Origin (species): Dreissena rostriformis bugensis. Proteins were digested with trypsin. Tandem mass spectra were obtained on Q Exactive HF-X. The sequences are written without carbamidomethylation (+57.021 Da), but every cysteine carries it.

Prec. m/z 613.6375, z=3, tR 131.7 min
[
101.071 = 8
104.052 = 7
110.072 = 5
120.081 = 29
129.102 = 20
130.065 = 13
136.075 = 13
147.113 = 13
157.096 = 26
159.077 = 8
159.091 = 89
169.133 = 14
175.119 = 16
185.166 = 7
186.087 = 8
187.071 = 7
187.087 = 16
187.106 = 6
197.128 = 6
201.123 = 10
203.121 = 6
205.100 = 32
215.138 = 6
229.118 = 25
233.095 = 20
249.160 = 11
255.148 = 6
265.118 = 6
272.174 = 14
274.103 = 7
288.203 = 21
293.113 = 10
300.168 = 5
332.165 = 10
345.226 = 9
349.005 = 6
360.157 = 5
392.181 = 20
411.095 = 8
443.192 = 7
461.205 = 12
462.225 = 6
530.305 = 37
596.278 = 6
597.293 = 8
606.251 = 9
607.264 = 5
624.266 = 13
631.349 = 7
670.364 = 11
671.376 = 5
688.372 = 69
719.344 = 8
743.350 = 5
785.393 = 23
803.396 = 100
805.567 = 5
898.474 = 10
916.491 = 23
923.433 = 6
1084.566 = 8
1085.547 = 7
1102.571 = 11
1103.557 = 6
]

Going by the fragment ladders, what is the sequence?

Precursor m/z = 613.6375, charge = 3+, neutral mass = 1837.891 Da.

The y-ion series, read from the C-terminus, with a start of 19.018 (water plus a proton):
y1 175.119: +156.101 = R
y2 288.203: +113.084 = L/I
y3 345.226: +57.023 = G
y5 530.305: +185.079 = a mass that would fit A + N, or G + Q
y6 631.349: +101.044 = T
y7 688.372: +57.023 = G
y8 803.396: +115.024 = D
y9 916.491: +113.095 = L/I
y10 1102.571: +186.080 = W
From the final y ion to the whole peptide (MH+): 736.33 = a stretch of undetermined residues

b series, N-terminal residue first, counted from a proton (1.007):
b2 233.095: +232.088 = a mass that would fit M + T
b3 332.165: +99.070 = V
b4 461.205: +129.040 = E
b5 624.266: +163.061 = Y
b7 923.433: +299.167 = a mass that would fit L/I + W

b 624.266 plus y 1102.571 differs from the neutral mass plus two protons by 113.07 = L/I

What the steps support is [gap 232.088]VEYLWLDGT[gap 185.079]GLR; they leave the rest open. Mass does not tell L from I, so L stands for either.

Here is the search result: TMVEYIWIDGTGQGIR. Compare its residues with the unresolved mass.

Gap 232.088 -> TM (232.088)
Gap 185.079 -> GQ (185.080)
Peptide mass: 1837.903 Da (calculated).

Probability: 0.90
Assignments: 175.12 = y1, 288.20 = y2, 345.23 = y3, 530.31 = y5, 631.35 = y6, 688.37 = y7, 803.40 = y8, 916.49 = y9, 1102.57 = y10, 233.10 = b2, 332.17 = b3, 461.21 = b4, 624.27 = b5, 923.43 = b7, 670.36 = y7-H2O, 785.39 = y8-H2O, 898.47 = y9-H2O, 1084.57 = y10-H2O, 1085.55 = y10-NH3, 443.19 = b4-H2O, 606.25 = b5-H2O, 719.34 = b6-H2O, 205.10 = a2, 596.28 = a5, 159.08 = int. GT, 186.09 = int. GQ, 201.12 = int. VE-CO, 229.12 = int. VE, 265.12 = int. EY-CO, 272.17 = int. IW-CO, 274.10 = int. DGT, 293.11 = int. EY, 300.17 = int. IW, 360.16 = int. MVE, 392.18 = int. VEY, 101.07 = immonium Q, 104.05 = immonium M, 136.08 = immonium Y, 159.09 = immonium W